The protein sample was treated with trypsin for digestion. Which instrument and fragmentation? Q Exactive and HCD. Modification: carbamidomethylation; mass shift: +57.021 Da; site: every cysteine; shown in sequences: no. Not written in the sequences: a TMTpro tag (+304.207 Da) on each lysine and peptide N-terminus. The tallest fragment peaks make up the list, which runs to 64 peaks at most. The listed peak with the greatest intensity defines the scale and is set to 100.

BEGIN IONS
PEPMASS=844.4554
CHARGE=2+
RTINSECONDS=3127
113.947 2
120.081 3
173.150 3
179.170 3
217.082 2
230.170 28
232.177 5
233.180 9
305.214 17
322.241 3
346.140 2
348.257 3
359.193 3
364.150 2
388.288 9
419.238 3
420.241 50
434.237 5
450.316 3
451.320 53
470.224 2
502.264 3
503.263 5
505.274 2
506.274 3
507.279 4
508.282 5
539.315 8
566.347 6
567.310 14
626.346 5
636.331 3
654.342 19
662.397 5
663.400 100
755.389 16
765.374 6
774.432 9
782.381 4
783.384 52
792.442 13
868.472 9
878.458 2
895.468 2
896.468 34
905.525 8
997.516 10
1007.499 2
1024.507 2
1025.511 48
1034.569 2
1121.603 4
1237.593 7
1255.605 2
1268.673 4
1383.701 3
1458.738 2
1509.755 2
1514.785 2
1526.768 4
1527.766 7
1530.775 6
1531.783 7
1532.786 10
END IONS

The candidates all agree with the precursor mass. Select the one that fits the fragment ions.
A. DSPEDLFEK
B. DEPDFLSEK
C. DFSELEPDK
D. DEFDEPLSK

C (DFSELEPDK). A count of matched b and y ions gives 5 for A, 4 for B, 15 for C and 4 for D.

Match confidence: firm, 99%
Peaks accounted for:
- 451.32: y1
- 566.35: y2
- 663.40: y3
- 792.44: y4
- 905.53: y5
- 1034.57: y6
- 1121.60: y7
- 1268.67: y8
- 420.24: b1
- 567.31: b2
- 654.34: b3
- 783.38: b4
- 896.47: b5
- 1025.51: b6
- 1237.59: b8
- 774.43: y4-H2O
- 636.33: b3-H2O
- 765.37: b4-H2O
- 878.46: b5-H2O
- 1007.50: b6-H2O
- 539.32: a2
- 626.35: a3
- 755.39: a4
- 868.47: a5
- 997.52: a6
- 217.08: int SE
- 346.14: int FSE-H2O
- 364.15: int FSE
- 120.08: imm. F
- 305.21: intact tag